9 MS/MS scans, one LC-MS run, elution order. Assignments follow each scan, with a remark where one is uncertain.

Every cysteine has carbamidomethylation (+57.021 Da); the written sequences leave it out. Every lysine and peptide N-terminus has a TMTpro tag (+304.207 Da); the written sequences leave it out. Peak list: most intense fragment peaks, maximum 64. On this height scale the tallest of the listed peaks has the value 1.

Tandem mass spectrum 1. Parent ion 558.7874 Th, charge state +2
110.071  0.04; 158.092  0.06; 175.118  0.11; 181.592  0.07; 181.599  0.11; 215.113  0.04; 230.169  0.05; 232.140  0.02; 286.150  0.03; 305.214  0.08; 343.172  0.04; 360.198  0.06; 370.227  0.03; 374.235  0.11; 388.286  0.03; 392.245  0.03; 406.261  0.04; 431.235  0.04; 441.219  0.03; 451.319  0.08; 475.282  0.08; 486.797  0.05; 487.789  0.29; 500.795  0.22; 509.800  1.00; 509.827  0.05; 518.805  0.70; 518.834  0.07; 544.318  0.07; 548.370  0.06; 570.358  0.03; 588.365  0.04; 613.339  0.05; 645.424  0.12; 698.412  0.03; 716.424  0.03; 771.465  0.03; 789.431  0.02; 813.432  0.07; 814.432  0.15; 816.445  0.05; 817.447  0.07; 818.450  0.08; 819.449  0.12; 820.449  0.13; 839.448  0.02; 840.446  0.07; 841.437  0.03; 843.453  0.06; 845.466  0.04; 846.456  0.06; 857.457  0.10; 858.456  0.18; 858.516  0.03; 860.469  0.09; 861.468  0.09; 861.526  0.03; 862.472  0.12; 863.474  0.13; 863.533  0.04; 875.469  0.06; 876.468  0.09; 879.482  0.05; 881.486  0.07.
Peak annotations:
  175.12 y1
  232.14 y2
  360.20 y4
  431.24 y5
  544.32 y6
  406.26 b1
  158.09 y1-NH3
  215.11 y2-NH3
  286.15 y3-NH3
  343.17 y4-NH3
  613.34 y7-H3PO4
  475.28 b2-H3PO4
  588.37 b3-H3PO4
  716.42 b5-H3PO4
  509.80 parent-H3PO4(2+)
  305.21 intact tag
First choice: TS(+79.97)LAGAGR (prob. 0.99)
Precursor error: -5.2 ppm; Explained intensity: 30%

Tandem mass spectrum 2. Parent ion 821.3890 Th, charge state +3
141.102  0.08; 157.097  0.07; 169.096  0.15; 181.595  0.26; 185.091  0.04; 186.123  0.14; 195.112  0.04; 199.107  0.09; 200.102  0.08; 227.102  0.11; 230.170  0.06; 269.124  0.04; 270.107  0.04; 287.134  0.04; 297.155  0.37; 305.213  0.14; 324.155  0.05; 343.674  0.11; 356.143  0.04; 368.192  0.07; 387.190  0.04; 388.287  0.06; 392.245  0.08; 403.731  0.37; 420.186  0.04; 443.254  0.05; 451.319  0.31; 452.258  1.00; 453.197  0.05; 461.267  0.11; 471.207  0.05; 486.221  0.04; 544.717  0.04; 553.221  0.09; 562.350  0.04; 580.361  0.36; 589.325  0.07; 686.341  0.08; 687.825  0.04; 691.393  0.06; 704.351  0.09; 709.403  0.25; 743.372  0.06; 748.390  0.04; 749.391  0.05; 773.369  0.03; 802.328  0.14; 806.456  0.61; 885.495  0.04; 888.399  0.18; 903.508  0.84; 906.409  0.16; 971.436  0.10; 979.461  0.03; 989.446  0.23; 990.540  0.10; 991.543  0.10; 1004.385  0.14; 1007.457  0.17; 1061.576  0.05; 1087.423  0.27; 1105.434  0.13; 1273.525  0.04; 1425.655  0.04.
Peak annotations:
  451.32 y1
  580.36 y2
  709.40 y3
  806.46 y4
  403.73 y4(2+)
  903.51 y5
  452.26 y5(2+)
  990.54 y6
  1061.58 y7
  392.25 b1
  802.33 b4
  1004.39 b6
  1105.43 b7
  1273.53 b9
  562.35 y2-H2O
  691.39 y3-H2O
  885.50 y5-H2O
  443.25 y5-H2O(2+)
  461.27 b2-H3PO4
  589.33 b3-H3PO4
  704.35 b4-H3PO4
  906.41 b6-H3PO4
  1007.46 b7-H3PO4
  1087.42 b7-H2O
  141.10 PA-CO internal
  157.10 SP-CO internal
  169.10 PA internal
  185.09 SP internal
  195.11 PP internal
  199.11 TP internal
  200.10 AQ internal
  227.10 PE internal
  269.12 QAS-H2O internal
  287.13 QAS internal
  297.16 PAQ internal
  324.16 PPE internal
  356.14 PEE internal
  368.19 PAQA internal
  453.20 PPEE internal
  305.21 intact tag
  991.54 y6 iso1
First choice: SS(+79.97)QDSDTPAQASPPEEK (prob. 0.98)
Precursor error: -2.2 ppm; Explained intensity: 79%

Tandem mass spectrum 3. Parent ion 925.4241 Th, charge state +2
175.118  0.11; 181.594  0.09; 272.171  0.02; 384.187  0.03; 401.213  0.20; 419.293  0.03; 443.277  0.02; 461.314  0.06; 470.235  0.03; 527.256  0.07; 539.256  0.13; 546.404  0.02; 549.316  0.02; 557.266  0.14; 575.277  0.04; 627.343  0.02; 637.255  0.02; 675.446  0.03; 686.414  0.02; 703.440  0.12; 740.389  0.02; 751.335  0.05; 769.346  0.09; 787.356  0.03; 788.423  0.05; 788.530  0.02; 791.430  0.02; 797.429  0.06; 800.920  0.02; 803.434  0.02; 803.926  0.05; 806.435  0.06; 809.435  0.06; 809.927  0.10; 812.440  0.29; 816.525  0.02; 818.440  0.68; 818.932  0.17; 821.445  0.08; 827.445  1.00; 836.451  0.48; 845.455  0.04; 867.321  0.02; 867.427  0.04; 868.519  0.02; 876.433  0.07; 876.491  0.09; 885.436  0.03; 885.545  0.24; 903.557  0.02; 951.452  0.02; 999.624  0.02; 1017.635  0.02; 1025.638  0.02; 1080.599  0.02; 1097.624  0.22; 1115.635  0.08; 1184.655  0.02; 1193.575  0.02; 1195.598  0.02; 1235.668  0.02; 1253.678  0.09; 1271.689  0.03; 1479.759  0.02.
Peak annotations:
  175.12 y1
  401.21 y3
  867.32 y7
  461.31 b1
  703.44 b3
  816.53 b4
  1195.60 b7
  384.19 y3-NH3
  470.24 y4-H3PO4
  557.27 y5-H3PO4
  769.35 y7-H3PO4
  686.41 b3-NH3
  885.55 b5-H3PO4
  1097.62 b7-H3PO4
  549.32 b7-H3PO4(2+)
  1184.66 b8-H3PO4
  546.40 a2
  675.45 a3
  788.53 a4
  876.43 parent-H3PO4(2+)
First choice: RLEIS(+79.97)PDSS(+79.97)PER (prob. 0.98)
Precursor error: -0.4 ppm; Explained intensity: 26%

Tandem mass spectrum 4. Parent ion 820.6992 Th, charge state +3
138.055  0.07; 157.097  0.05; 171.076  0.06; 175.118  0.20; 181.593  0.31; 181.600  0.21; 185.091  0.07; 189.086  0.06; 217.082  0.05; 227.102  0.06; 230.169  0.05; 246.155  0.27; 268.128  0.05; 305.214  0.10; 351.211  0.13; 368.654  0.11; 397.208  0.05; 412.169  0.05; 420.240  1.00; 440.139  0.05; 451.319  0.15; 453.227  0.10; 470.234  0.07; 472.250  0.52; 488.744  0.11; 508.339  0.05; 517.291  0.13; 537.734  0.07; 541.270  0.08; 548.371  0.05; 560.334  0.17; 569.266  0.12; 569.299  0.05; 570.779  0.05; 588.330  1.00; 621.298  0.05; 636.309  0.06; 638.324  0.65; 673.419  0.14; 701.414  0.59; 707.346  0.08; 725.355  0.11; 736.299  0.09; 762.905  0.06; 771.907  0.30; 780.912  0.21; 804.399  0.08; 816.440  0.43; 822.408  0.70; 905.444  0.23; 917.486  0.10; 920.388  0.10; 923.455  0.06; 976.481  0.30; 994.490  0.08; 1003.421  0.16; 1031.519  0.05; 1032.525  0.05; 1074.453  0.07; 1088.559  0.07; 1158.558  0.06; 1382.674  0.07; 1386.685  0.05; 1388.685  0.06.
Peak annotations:
  175.12 y1
  246.16 y2
  472.25 y4
  736.30 y6
  368.65 y6(2+)
  412.17 y7(2+)
  920.39 y8
  420.24 b1
  517.29 b2
  588.33 b3
  701.41 b4
  816.44 b5
  917.49 b6
  1088.56 b8
  541.27 y5-H3PO4
  638.32 y6-H3PO4
  725.36 y7-H3PO4
  822.41 y8-H3PO4
  1003.42 y9-H3PO4
  1074.45 y10-H3PO4
  537.73 y10-H3PO4(2+)
  1158.56 b9-NH3
  560.33 a3
  673.42 a4
  157.10 PS-CO internal
  185.09 PS internal
  189.09 DT-CO internal
  217.08 DT internal
  227.10 PE internal
  397.21 PALD internal
  305.21 intact tag
First choice: DPALDTNGSLAT(+79.97)PSPS(+79.97)PEAR (prob. 0.50); DPALDTNGS(+79.97)LATPSPS(+79.97)PEAR (prob. 0.40)

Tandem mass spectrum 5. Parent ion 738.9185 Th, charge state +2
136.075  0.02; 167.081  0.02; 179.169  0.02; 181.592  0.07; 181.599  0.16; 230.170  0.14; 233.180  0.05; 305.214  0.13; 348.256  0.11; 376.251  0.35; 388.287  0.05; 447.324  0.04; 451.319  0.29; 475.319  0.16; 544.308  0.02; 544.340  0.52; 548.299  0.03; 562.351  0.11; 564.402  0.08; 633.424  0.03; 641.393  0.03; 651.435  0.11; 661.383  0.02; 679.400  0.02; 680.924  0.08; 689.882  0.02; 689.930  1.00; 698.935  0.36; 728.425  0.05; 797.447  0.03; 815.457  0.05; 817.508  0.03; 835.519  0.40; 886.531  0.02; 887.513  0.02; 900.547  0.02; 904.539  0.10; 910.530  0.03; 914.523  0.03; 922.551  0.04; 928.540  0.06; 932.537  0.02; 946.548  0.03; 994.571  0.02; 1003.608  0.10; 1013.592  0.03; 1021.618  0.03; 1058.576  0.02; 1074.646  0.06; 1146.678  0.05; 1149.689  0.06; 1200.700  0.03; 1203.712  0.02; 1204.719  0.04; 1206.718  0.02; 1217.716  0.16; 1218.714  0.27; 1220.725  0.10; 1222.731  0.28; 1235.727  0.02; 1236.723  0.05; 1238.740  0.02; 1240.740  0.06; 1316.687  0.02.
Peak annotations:
  451.32 y1
  564.40 y2
  651.44 y3
  835.52 y5
  376.25 b1
  475.32 b2
  633.42 y3-H2O
  817.51 y5-H2O
  904.54 y6-H3PO4
  1003.61 y7-H3PO4
  544.34 b3-H3PO4
  641.39 b4-H3PO4
  728.43 b5-H3PO4
  815.46 b6-H3PO4
  928.54 b7-H3PO4
  348.26 a1
  447.32 a2
  689.93 parent-H3PO4(2+)
  305.21 intact tag
First choice: AVS(+79.97)PSSLK (prob. 0.98)
Precursor error: -1.5 ppm; Explained intensity: 57%

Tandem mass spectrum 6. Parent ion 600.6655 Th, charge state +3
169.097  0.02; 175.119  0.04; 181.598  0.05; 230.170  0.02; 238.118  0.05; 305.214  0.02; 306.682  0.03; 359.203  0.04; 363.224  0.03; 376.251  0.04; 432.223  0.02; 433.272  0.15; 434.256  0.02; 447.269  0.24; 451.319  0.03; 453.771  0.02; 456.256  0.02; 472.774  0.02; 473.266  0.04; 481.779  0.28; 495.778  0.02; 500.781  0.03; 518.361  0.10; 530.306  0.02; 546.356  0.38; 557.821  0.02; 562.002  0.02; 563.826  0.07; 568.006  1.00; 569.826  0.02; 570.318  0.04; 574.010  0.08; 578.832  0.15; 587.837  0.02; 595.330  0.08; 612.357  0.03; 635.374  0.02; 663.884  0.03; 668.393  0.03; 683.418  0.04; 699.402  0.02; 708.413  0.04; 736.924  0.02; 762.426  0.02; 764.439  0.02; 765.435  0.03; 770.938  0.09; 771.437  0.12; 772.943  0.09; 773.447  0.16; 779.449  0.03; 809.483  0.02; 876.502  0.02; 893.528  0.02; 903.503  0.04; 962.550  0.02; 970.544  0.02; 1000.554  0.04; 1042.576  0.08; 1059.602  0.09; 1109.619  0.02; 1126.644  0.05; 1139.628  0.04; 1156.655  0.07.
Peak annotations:
  175.12 y1
  359.20 y3
  612.36 y5
  306.68 y5(2+)
  363.22 y6(2+)
  893.53 y8
  447.27 y8(2+)
  376.25 b1
  433.27 b2
  546.36 b3
  595.33 y5-NH3
  708.41 y6-NH3
  779.45 y7-NH3
  876.50 y8-NH3
  962.55 y9-H3PO4
  481.78 y9-H3PO4(2+)
  1059.60 y10-H3PO4
  530.31 y10-H3PO4(2+)
  1156.66 y11-H3PO4
  578.83 y11-H3PO4(2+)
  635.37 y12-H3PO4(2+)
  663.88 y13-H3PO4(2+)
  809.48 b6-H3PO4
  518.36 a3
  568.01 parent-H3PO4(3+)
  169.10 PA internal
  305.21 intact tag
First choice: AGLPPS(+79.97)PALPRPSR (prob. 0.99)
Precursor error: -1.8 ppm; Explained intensity: 66%

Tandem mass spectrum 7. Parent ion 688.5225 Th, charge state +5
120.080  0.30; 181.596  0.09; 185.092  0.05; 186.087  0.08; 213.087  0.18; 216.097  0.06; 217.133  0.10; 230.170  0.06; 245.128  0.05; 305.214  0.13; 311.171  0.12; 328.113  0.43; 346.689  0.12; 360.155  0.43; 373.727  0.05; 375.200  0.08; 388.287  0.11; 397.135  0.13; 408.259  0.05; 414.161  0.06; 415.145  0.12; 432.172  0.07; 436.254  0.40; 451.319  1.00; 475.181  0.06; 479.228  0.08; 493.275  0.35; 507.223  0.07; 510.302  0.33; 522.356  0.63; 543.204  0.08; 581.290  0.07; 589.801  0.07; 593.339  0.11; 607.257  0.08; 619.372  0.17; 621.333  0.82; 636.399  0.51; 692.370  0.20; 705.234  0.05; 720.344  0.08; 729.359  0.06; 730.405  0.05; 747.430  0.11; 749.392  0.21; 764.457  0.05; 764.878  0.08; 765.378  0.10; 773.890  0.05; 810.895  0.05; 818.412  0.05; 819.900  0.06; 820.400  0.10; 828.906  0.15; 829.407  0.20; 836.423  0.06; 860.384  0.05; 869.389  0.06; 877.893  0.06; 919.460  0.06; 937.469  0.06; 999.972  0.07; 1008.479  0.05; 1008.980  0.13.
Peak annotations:
  451.32 y1
  522.36 y2
  636.40 y3
  764.46 y4
  589.80 y8(2+)
  436.25 b1
  493.28 b2
  621.33 b3
  692.37 b4
  749.39 b5
  836.42 b6
  937.47 b7
  877.89 b14(2+)
  619.37 y3-NH3
  747.43 y4-NH3
  581.29 y8-NH3(2+)
  818.41 b6-H2O
  919.46 b7-H2O
  729.36 b12-H3PO4(2+)
  764.88 b13-H3PO4(2+)
  828.91 b14-H3PO4(2+)
  869.39 b14-NH3(2+)
  1008.48 b17-H3PO4(2+)
  408.26 a1
  593.34 a3
  185.09 PD-CO internal
  186.09 GQ internal
  213.09 PD internal
  216.10 SQ internal
  217.13 PF-CO internal
  245.13 PF internal
  328.11 PDD internal
  360.16 PFD internal
  415.15 PDDS internal
  475.18 DFPD internal
  507.22 PFDF internal
  543.20 PDDSQ internal
  120.08 immonium F
  305.21 intact tag
  765.38 b13-H3PO4(2+) iso1
  829.41 b14-H3PO4(2+) iso1
  1008.98 b17-H3PO4(2+) iso1
First choice: MGQAGSTIS(+79.97)NSHAQPFDFPDDSQNAK (prob. 0.55); MGQAGSTISNS(+79.97)HAQPFDFPDDSQNAK (prob. 0.40)

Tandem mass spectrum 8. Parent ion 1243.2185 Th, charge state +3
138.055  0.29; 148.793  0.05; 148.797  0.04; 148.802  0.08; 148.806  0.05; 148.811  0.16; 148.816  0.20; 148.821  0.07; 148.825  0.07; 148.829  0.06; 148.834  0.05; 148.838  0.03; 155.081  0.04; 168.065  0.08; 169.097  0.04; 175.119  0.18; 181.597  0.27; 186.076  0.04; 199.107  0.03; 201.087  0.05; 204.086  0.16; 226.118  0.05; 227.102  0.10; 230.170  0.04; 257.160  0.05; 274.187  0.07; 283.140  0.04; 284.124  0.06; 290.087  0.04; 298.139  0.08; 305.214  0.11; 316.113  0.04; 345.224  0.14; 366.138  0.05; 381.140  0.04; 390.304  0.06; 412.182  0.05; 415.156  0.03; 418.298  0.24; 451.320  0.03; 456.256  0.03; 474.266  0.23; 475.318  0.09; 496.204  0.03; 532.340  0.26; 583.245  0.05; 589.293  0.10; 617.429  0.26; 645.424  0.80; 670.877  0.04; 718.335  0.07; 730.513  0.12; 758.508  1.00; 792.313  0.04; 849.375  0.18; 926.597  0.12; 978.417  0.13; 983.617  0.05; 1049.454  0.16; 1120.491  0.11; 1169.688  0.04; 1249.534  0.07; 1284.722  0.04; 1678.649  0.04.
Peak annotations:
  175.12 y1
  274.19 y2
  345.22 y3
  474.27 y4
  589.29 y5
  718.34 y6
  849.38 y7
  978.42 y8
  1049.45 y9
  1120.49 y10
  1249.53 y11
  418.30 b1
  475.32 b2
  532.34 b3
  645.42 b4
  758.51 b5
  926.60 b7
  983.62 b8
  1169.69 b10
  257.16 y2-NH3
  456.26 y4-H2O
  390.30 a1
  617.43 a4
  730.51 a5
  155.08 GP internal
  169.10 PA internal
  199.11 PE-CO internal
  201.09 EA internal
  226.12 PAG internal
  227.10 PE internal
  283.14 PAGG internal
  284.12 GPE internal
  298.14 PEA internal
  316.11 DEA internal
  412.18 PAGGE internal
  305.21 intact tag
First choice: LGGLLPAGGENGPEATDVS(+79.97)DEDEAAEMEDEAVR (prob. 0.55); LGGLLPAGGENGPEAT(+79.97)DVSDEDEAAEMEDEAVR (prob. 0.45)

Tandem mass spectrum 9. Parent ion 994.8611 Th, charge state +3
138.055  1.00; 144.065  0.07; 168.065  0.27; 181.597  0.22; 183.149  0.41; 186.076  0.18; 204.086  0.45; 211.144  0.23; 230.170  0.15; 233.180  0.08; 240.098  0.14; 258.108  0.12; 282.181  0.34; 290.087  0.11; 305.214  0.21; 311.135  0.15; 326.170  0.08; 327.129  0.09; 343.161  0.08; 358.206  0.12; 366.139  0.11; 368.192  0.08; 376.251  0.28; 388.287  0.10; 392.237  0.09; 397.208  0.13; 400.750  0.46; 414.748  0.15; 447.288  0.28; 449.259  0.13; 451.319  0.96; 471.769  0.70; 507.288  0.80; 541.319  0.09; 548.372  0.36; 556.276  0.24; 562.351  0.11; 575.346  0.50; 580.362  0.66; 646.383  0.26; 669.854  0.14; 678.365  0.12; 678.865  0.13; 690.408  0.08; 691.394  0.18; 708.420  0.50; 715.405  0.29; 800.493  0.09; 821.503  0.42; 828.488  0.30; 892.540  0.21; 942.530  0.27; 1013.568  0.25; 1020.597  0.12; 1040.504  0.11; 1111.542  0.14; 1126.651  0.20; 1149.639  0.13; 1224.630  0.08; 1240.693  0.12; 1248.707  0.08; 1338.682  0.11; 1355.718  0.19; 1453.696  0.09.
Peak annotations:
  451.32 y1
  580.36 y2
  708.42 y3
  821.50 y4
  892.54 y5
  1020.60 y6
  1149.64 y7
  1248.71 y8
  376.25 b1
  447.29 b2
  575.35 b3
  646.38 b4
  1040.50 b7
  1111.54 b8
  1224.63 b9
  1338.68 b10
  1453.70 b11
  562.35 y2-H2O
  690.41 y3-H2O
  691.39 y3-NH3
  715.41 b5-H3PO4
  828.49 b6-H3PO4
  942.53 b7-H3PO4
  1013.57 b8-H3PO4
  1126.65 b9-H3PO4
  1240.69 b10-H3PO4
  1355.72 b11-H3PO4
  183.15 PI-CO internal
  211.14 PI internal
  240.10 EQ-H2O internal
  258.11 EQ internal
  282.18 PIA internal
  326.17 DPI internal
  327.13 NDP internal
  343.16 LND internal
  397.21 DPIA internal
  305.21 intact tag
First choice: AAQAS(+79.97)LNALNDPIAVEQALQEK (prob. 0.99)
Precursor error: -3.5 ppm; Explained intensity: 57%

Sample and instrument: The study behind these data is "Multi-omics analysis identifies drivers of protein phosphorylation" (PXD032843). Material from Mus musculus was analysed. Recorded for this sample: strain: Collaborative Cross strains (mixed in multiplex); material: heart; treatment: fasted 6 hours; extract: Fe-NTA phosphopeptide enrichment; multiplexed samples: male and female mice of 58 Collaborative Cross strains plus pooled reference. Cleavage enzyme: trypsin. Fragmentation type: HCD.